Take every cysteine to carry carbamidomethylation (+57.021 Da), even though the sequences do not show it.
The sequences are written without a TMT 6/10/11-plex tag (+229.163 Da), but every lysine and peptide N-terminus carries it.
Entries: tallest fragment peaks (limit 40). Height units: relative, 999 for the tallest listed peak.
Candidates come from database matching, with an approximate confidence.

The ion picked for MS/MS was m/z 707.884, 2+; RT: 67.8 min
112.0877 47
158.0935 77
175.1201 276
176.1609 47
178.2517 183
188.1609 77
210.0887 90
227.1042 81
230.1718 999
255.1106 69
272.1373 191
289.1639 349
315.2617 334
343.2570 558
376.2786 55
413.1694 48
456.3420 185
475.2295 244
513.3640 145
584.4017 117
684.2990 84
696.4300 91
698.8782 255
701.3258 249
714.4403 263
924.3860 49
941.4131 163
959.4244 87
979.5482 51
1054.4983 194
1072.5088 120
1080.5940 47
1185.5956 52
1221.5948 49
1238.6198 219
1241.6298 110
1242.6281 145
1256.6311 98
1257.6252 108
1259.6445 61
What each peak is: no ion series assigned
Candidates, best first: unidentified

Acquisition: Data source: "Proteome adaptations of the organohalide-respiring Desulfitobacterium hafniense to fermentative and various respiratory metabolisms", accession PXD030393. Material from Desulfitobacterium hafniense DCB-2 was analysed. Conditions of this sample: strain: DCB-2; material: cells; extract: OFF-Gel peptide fraction; fraction: 01. Cleaved with trypsin. MS/MS on Orbitrap Fusion Lumos, fragmentation by HCD.